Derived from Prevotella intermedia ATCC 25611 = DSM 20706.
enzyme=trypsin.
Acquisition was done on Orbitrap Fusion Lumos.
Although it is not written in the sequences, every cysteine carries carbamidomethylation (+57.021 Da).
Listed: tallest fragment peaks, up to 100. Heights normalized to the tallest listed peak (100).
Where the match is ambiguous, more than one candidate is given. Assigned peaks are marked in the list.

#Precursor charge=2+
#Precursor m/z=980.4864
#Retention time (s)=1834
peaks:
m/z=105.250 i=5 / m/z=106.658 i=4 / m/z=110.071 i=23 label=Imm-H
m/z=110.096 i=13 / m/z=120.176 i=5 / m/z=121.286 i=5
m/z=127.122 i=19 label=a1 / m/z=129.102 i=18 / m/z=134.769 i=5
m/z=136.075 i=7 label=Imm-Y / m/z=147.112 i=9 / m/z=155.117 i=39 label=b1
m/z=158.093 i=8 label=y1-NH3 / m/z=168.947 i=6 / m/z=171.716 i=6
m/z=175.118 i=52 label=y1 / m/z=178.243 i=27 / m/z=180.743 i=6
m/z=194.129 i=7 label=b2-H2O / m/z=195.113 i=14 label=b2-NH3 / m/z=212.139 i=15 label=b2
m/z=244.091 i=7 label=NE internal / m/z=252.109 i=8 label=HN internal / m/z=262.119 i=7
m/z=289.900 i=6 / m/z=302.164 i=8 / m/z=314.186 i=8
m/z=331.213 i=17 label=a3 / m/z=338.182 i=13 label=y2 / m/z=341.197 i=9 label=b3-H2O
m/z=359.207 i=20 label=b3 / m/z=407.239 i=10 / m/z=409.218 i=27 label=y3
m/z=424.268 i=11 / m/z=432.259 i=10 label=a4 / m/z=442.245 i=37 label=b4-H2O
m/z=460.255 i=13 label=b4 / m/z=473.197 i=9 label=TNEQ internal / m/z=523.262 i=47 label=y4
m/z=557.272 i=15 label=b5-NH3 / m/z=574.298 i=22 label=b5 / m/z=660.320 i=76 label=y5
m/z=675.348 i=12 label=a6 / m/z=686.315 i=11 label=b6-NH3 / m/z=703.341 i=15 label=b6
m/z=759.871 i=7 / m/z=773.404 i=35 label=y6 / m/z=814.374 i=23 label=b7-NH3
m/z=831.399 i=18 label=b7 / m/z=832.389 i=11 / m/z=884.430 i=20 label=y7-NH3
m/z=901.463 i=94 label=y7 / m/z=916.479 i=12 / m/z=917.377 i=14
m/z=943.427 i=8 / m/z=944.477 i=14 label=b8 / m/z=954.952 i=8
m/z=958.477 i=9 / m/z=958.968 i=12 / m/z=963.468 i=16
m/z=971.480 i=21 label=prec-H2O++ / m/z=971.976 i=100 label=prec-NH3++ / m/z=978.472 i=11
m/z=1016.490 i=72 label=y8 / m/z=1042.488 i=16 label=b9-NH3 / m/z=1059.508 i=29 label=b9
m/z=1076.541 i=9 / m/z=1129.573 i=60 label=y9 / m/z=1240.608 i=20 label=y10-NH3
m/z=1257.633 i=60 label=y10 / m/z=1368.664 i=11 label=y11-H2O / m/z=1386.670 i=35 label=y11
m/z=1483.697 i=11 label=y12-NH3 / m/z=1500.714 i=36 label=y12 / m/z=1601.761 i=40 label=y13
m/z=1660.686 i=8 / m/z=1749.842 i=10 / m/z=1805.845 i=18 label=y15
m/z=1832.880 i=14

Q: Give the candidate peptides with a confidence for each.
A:
  [+26.0157]-KGFTNEQIDQIHNAYR (90%)